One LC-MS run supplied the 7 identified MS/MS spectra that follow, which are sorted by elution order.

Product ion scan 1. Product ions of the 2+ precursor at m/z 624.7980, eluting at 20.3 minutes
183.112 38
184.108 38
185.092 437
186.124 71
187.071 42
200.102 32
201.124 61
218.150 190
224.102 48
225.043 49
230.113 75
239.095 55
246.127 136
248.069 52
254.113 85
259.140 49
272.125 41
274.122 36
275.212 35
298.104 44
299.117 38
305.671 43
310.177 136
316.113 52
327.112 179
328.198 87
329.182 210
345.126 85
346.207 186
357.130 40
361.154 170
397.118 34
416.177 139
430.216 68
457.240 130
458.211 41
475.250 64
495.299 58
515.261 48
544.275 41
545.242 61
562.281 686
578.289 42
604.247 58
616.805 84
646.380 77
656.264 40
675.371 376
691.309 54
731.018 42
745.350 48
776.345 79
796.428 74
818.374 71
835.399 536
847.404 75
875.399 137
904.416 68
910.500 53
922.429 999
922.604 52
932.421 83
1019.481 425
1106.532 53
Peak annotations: {"218.150": "y2 +AK", "346.207": "y3 +Q", "475.250": "y4 +E", "562.281": "y5 +S", "675.371": "y6 +L", "835.399": "y7 +C[Carbamidomethyl]", "922.429": "y8 +S", "1019.481": "y9 +P", "230.113": "b3 +AAS", "201.124": "y2-17", "328.198": "y3-18", "329.182": "y3-17", "457.240": "y4-18", "544.275": "y5-18", "818.374": "y7-17", "904.416": "y8-18", "545.242": "y10-17(2+)", "185.092": "internal-SP", "200.102": "internal-QA", "246.127": "internal-C[Carbamidomethyl]L-28", "248.069": "internal-SC[Carbamidomethyl]", "254.113": "internal-SPS-18", "272.125": "internal-SPS", "274.122": "internal-C[Carbamidomethyl]L", "361.154": "internal-SC[Carbamidomethyl]L", "416.177": "internal-SEQA"}
Plausible peptides:
* AASPSC[Carbamidomethyl]LSEQAK, probability 99%
Modifications: carbamidomethylation on C6; Elemental formula: C50H85N15O20S; Species: Leishmania mexicana

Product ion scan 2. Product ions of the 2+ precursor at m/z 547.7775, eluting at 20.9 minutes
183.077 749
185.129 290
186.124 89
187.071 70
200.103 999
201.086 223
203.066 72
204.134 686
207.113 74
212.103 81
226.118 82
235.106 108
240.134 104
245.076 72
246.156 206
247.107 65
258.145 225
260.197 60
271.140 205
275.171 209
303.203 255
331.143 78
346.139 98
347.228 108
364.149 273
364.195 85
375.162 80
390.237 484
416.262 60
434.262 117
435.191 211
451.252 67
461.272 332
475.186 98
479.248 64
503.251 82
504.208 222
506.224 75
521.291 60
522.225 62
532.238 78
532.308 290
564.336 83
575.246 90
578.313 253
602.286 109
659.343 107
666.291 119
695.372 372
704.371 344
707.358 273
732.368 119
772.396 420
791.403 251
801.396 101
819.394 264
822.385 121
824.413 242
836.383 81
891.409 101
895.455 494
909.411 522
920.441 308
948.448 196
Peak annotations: {"204.134": "y2 +GK", "303.203": "y3 +V", "390.237": "y4 +S", "461.272": "y5 +A", "532.308": "y6 +A", "695.372": "y7 +Y", "824.413": "y8 +E", "895.455": "y9 +A", "200.103": "b2 +AQ", "271.140": "b3 +A", "948.448": "b10", "186.124": "y2-18", "258.145": "y6-17(2+)", "503.251": "y10-18(2+)", "183.077": "b2-17", "920.441": "a10", "201.086": "internal-AE", "207.113": "internal-YA-28", "235.106": "internal-YA", "346.139": "internal-AEY-18", "364.149": "internal-AEY", "435.191": "internal-AEYA"}
Plausible peptides:
* AQAEYAASVGK, probability 99%
Modifications: none; Elemental formula: C47H75N13O17; Species: Leishmania mexicana

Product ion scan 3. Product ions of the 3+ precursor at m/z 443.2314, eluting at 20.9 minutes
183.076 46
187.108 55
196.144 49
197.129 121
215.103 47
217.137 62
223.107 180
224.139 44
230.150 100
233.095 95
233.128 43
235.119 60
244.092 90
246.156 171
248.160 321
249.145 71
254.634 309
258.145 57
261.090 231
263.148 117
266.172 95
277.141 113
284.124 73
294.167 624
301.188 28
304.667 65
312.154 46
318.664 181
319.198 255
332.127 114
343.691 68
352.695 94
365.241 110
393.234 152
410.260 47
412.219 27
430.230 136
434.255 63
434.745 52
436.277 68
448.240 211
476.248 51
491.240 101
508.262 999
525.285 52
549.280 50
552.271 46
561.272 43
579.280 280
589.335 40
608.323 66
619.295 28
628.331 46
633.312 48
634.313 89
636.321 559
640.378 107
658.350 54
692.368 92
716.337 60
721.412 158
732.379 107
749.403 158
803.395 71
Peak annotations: {"248.160": "y2 +TK", "319.198": "y3 +A", "448.240": "y4 +E", "579.280": "y5 +M", "692.368": "y6 +L", "294.167": "b2 +RH", "393.234": "b3 +V", "508.262": "b4 +D", "254.634": "b4(2+)", "636.321": "b5 +Q", "318.664": "b5(2+)", "749.403": "b6 +L", "230.150": "y2-18", "301.188": "y3-18", "430.230": "y4-18", "561.272": "y5-18", "803.395": "y7-17", "277.141": "b2-17", "491.240": "b4-17", "619.295": "b5-17", "732.379": "b6-17", "266.172": "a2", "365.241": "a3", "608.323": "a5", "721.412": "a6", "187.108": "internal-VD-28", "215.103": "internal-VD", "233.095": "internal-ME-28", "244.092": "internal-DQ", "261.090": "internal-ME", "332.127": "internal-MEA"}
Plausible peptides:
* RHVDQLMEATK, probability 99%
Modifications: none; Elemental formula: C55H94N18O18S; Species: Leishmania mexicana

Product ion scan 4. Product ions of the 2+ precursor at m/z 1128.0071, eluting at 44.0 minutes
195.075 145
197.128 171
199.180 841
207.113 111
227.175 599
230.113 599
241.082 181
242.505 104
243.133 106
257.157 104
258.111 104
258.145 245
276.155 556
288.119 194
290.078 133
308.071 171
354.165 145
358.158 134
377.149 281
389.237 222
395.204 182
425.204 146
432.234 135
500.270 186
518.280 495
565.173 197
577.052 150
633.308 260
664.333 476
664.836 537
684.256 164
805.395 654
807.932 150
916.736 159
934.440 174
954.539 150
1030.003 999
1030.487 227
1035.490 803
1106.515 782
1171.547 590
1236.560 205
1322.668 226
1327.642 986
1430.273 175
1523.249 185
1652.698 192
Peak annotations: {"276.155": "y2 +EK", "389.237": "y3 +L", "518.280": "y4 +E", "633.308": "y5 +D", "805.395": "y7 +TA", "934.440": "y8 +E", "1035.490": "y9 +T", "1106.515": "y10 +A", "1652.698": "y14", "227.175": "b2 +LI", "258.145": "y2-18", "500.270": "y4-18", "199.180": "a2", "230.113": "internal-TQ", "243.133": "internal-EL", "288.119": "internal-TAD", "290.078": "internal-C[Carbamidomethyl]E", "308.071": "internal-M[Oxidation]C[Carbamidomethyl]", "358.158": "internal-DEL", "377.149": "internal-TQM[Oxidation]", "565.173": "internal-QM[Oxidation]C[Carbamidomethyl]E"}
Plausible peptides:
* LITQM[Oxidation]C[Carbamidomethyl]EQEATETADELEK, probability 99%
Modifications: oxidation on M5 and carbamidomethylation on C6; Elemental formula: C91H151N23O39S2; Species: Leishmania mexicana

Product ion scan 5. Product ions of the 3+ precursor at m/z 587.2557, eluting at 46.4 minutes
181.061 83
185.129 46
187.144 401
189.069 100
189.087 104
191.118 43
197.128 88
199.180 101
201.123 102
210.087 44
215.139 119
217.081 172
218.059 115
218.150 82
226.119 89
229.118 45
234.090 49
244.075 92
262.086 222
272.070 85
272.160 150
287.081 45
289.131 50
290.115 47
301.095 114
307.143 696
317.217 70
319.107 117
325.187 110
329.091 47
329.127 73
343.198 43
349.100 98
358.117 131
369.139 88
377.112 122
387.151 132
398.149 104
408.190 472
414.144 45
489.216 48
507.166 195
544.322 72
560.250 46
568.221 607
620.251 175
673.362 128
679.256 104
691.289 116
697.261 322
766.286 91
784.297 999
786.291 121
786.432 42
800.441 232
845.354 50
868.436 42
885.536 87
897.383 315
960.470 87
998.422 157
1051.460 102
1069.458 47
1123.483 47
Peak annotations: {"307.143": "y2 +C[Carbamidomethyl]K", "408.190": "y3 +T", "568.221": "y4 +C[Carbamidomethyl]", "697.261": "y5 +E", "784.297": "y6 +S", "897.383": "y7 +L", "998.422": "y8 +T", "1069.458": "y9 +A", "189.069": "b2 +MG", "349.100": "b3 +C[Carbamidomethyl]", "507.166": "b5 +SA", "620.251": "b6 +L", "691.289": "b7 +A", "289.131": "y2-18", "290.115": "y2-17", "679.256": "y5-18", "766.286": "y6-18", "1051.460": "y9-18", "1123.483": "y10-17", "845.354": "b9-18", "185.129": "internal-AL", "187.144": "internal-TL-28", "189.087": "internal-SE-28", "197.128": "internal-TL-18", "201.123": "internal-LS", "215.139": "internal-TL", "217.081": "internal-SE", "218.059": "internal-GC[Carbamidomethyl]", "234.090": "internal-C[Carbamidomethyl]T-28", "244.075": "internal-C[Carbamidomethyl]T-18", "262.086": "internal-C[Carbamidomethyl]T", "272.160": "internal-SAL", "301.095": "internal-C[Carbamidomethyl]SA-18", "319.107": "internal-C[Carbamidomethyl]SA", "343.198": "internal-SALA", "377.112": "internal-SEC[Carbamidomethyl]"}
Plausible peptides:
* MGC[Carbamidomethyl]SALAATLSEC[Carbamidomethyl]TC[Carbamidomethyl]K, probability 99%
Modifications: carbamidomethylation on C3, carbamidomethylation on C13 and carbamidomethylation on C15; Elemental formula: C68H118N20O26S4; Species: Leishmania mexicana

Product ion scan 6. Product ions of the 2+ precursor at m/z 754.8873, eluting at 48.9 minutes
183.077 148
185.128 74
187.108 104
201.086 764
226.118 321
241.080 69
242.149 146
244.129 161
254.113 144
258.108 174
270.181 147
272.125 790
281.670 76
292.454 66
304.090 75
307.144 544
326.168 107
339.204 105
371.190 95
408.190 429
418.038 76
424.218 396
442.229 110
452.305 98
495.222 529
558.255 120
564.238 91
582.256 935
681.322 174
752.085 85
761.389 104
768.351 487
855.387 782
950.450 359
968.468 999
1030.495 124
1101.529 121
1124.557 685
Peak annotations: {"307.144": "y2 +C[Carbamidomethyl]K", "408.190": "y3 +T", "495.222": "y4 +S", "582.256": "y5 +S", "681.322": "y6 +V", "768.351": "y7 +S", "855.387": "y8 +S", "968.468": "y9 +L", "1124.557": "y11 +GV", "201.086": "b2 +EA", "272.125": "b3 +A", "442.229": "b5 +LG", "564.238": "y5-18", "950.450": "y9-18", "183.077": "b2-18", "254.113": "b3-18", "424.218": "b5-18", "244.129": "a3", "185.128": "internal-AL", "187.108": "internal-SV", "242.149": "internal-ALG", "270.181": "internal-LGV"}
Plausible peptides:
* EAALGVLSSVSSTC[Carbamidomethyl]K, probability 99%
Modifications: carbamidomethylation on C14; Elemental formula: C62H109N17O24S; Species: Leishmania mexicana

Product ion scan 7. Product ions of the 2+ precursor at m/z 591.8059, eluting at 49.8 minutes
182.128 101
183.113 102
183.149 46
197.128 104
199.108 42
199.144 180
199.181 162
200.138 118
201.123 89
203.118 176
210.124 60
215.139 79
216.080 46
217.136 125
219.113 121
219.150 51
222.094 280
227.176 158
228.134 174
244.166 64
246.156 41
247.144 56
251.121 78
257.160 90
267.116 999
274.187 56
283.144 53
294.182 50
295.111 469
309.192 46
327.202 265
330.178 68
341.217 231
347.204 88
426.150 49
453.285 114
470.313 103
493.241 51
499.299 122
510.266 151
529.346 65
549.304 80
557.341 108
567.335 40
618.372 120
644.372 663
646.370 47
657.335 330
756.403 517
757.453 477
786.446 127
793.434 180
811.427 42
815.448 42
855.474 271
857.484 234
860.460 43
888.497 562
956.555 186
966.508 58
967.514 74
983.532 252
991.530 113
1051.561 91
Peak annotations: {"274.187": "y2 +VR", "470.313": "y4 +PV", "557.341": "y5 +S", "644.372": "y6 +S", "757.453": "y7 +I", "888.497": "y8 +M", "1051.561": "y9 +Y", "295.111": "b2 +MY", "426.150": "b3 +M", "257.160": "y2-17", "453.285": "y4-17", "267.116": "a2"}
Plausible peptides:
* MYMISSPVVR, probability 99%
Modifications: none; Elemental formula: C52H87N13O14S2; Species: Leishmania mexicana

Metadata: The sample was prepared from Leishmania mexicana MHOM/GT/2001/U1103. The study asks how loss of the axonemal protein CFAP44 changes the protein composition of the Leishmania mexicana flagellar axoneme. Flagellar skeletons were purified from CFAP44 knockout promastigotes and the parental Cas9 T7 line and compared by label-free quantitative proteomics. Experimental condition: strain: MHOM/GT/2001/U1103 Cas9 T7; material: flagellar skeletons (axonemes) of promastigotes; genotype: parental (Cas9 T7); extract: detergent- and salt-insoluble flagellar skeleton fraction. The protein sample was treated with trypsin for digestion. Fragmentation: HCD; instrument: Q Exactive.